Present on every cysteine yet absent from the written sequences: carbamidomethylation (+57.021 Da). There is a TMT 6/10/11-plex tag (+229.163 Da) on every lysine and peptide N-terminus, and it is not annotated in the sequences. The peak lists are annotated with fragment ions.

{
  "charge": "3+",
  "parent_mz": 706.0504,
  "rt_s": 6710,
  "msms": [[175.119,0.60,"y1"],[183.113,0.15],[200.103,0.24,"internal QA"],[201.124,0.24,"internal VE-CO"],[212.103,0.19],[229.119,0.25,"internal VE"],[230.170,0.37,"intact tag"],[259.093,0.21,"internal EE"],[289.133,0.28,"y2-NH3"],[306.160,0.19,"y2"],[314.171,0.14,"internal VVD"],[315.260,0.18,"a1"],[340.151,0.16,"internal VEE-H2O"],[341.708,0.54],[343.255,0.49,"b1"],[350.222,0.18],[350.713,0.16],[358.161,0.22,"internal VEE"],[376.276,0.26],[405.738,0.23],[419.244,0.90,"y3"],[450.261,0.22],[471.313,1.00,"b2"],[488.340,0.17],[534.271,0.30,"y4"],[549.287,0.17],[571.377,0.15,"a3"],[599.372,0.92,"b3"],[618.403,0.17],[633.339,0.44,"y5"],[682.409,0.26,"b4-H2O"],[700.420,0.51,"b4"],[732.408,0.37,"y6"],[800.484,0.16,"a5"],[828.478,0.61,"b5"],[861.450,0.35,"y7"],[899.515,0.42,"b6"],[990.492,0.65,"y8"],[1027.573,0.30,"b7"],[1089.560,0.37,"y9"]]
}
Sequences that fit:
* LQQTQAQVEEVVDIMR - 0.99
Modified residues: only the fixed ones | Bond coverage: 15 of 15 | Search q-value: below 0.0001 | Protein match: Vesicle-associated membrane protein 1 (Vamp1, Q62442) | Location: 34-49 | Organism: Mus musculus | Stretches of unproven order: none

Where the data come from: Species sampled: Mus musculus. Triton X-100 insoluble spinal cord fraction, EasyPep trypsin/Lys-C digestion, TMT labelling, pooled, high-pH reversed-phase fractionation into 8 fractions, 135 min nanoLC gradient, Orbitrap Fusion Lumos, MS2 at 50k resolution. Sample conditions: material: spinal cord, Triton X-100 insoluble fraction; extract: 0.5% Triton X-100 insoluble fraction. The peptides come from proteins digested with trypsin. MS used: Orbitrap Fusion Lumos.